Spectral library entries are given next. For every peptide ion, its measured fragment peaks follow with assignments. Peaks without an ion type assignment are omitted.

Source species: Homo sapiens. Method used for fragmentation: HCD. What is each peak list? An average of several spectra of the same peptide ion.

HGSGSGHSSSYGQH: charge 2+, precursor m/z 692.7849
• (110.07) 806 Imm-H
• (138.07) 28 y1-H2O
• (156.08) 999 y1
• (167.09) 63 a2
• (195.09) 355 b2
• (266.13) 41 y2-H2O
• (267.11) 70 y2-NH3
• (282.12) 63 b3
• (324.13) 29 y3-NH3
• (339.14) 33 b4
• (341.16) 119 y3
• (426.17) 38 b5
• (441.18) 28 b10^2
• (465.19) 34 b6-H2O
• (483.20) 46 b6
• (504.22) 56 y4
• (551.22) 49 b12^2
• (591.25) 50 y5
• (592.25) 67 a7
• (595.74) 23 y12^2
• (615.25) 64 b13^2
• (620.25) 50 b7
• (624.26) 79 y13^2
• (660.27) 26 y6-H2O
• (678.28) 56 y6
• (683.78) 201 precursor-H2O^2
• (684.28) 217 precursor-NH3^2
• (747.30) 31 y7-H2O
• (765.31) 62 y7
• (794.33) 30 b9
• (959.39) 31 y9
• (1016.40) 28 a11
• (1026.39) 37 b11-H2O
• (1044.41) 39 b11
• (1101.43) 51 b12
• (1103.44) 38 y11
• (1190.48) 50 y12
• (1211.47) 44 b13-H2O
• (1229.49) 154 b13
• (1247.49) 59 y13
Confidence: almost certain, 99%